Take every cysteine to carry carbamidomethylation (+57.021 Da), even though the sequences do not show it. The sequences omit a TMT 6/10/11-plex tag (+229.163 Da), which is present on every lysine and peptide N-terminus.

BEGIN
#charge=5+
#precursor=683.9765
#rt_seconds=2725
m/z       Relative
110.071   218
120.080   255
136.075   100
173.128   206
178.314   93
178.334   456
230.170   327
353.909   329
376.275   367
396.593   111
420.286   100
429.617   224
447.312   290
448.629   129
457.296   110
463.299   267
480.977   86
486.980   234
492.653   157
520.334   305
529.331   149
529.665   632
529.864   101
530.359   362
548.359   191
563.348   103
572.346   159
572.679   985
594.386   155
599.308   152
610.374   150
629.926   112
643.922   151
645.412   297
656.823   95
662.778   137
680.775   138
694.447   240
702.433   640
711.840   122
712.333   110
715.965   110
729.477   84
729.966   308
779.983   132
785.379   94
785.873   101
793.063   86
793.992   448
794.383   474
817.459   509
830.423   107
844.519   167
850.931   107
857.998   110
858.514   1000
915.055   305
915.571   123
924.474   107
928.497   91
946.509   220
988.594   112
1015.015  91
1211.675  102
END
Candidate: KKDQVTAQEIFQDNHEDGPTAK - 0.99
PTMs: only the fixed ones | Monoisotopic mass: 3414.8555 Da | Mass error: -2.7 ppm | Explained intensity: 73% | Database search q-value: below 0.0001 | Protein: X-ray repair cross-complementing protein 5 (XRCC5, P13010) | Protein's organism: Homo sapiens | Measured neutral mass: 3414.846 Da | Order not fixed by the main ion series: K1-D3, N14-H15
Fragment assignments: Imm-H = 110.071; Imm-F = 120.080; intact tag = 230.170; b3^3 = 353.909; y1 = 376.275; b4^3 = 396.593; b5^3 = 429.617; y2 = 447.312; b6^3 = 463.299; b7^3 = 486.980; b8^3 = 529.665; b3^2 = 530.359; y3 = 548.359; b9^3 = 572.679; b4^2 = 594.386; y9^2 = 599.308; b10^3 = 610.374; b5^2 = 643.922; y4 = 645.412; y10^2 = 656.823; b6^2 = 694.447; y5 = 702.433; y11-H2O^2 = 711.840; y11-NH3^2 = 712.333; b7^2 = 729.966; y12-H2O^2 = 785.379; y12-NH3^2 = 785.873; b8^2 = 793.992; y12^2 = 794.383; y6 = 817.459; y13^2 = 850.931; b9^2 = 858.514; b10^2 = 915.055; y7-H2O = 928.497; y7 = 946.509; b11^2 = 988.594

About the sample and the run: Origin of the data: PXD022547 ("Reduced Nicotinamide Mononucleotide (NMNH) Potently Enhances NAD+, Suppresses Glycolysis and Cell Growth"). The sample derives from Homo sapiens. Sample conditions: material: cultured cells. Proteolysis: trypsin. Run on Orbitrap Fusion Lumos, fragmented with HCD.